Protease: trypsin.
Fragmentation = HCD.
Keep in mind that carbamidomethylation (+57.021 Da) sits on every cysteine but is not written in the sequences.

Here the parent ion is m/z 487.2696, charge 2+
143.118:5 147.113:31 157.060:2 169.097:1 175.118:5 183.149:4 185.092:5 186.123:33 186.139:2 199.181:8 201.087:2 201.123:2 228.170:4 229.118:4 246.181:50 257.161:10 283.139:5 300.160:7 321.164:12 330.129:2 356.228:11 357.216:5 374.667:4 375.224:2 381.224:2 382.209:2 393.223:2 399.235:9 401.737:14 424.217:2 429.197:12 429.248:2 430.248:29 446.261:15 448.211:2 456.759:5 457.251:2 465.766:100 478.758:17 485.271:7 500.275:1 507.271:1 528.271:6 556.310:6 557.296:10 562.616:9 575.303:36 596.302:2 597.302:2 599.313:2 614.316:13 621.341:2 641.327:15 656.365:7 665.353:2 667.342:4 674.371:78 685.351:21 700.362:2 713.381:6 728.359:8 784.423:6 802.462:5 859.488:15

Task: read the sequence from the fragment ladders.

The precursor ion (m/z 487.2696, charge 2+) has a neutral mass of 972.525 Da.

y series, read from the C-terminus, starting from water plus a proton (19.018):
y1 147.113: +128.095 = K
y2 246.181: +99.068 = V
y3 375.224: +129.043 = E
y4 446.261: +71.037 = A
y5 575.303: +129.042 = E
y6 674.371: +99.068 = V
y7 802.462: +128.091 = K
y8 859.488: +57.026 = G
From the last y ion to the intact peptide (MH+): 114.04 = a mass that would fit N, or G + G

b ions read from the N-terminal end; the starting point is a proton (1.007):
b 399.235: +398.228 = a stretch that the mass alone does not identify
b 599.313: +200.078 = maybe A + E; order not shown
b 728.359: +129.046 = E
The gap from the last b ion to the whole peptide (MH+, less water) is 227.16, which corresponds to maybe K + V; order not shown

Result: [114.04]GKVEAEVK, incomplete where a mass is shown.

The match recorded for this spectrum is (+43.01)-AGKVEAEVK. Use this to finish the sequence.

(+43.01)-A accounts for the 114.04 gap (calc. 114.043).
Whole peptide: calculated 972.524 Da, measured 972.525.

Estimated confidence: near certain
Peak labels: 147.113: y1 | 186.123: internal GK | 201.087: internal EA | 201.123: internal VE-CO | 228.170: y2-H2O | 229.118: internal VE | 246.181: y2 | 283.139: b3-NH3 | 300.160: b6^2 | 330.129: internal EAE | 357.216: y3-H2O | 375.224: y3 | 381.224: b4-H2O | 382.209: b4-NH3 | 393.223: y7-NH3^2 | 399.235: b4 | 401.737: y7^2 | 429.197: internal VEAE | 430.248: y8^2 | 446.261: y4 | 478.758: precursor-NH3^2 | 557.296: y5-H2O | 575.303: y5 | 599.313: b6 | 656.365: y6-H2O | 674.371: y6 | 700.362: a7 | 728.359: b7 | 802.462: y7 | 859.488: y8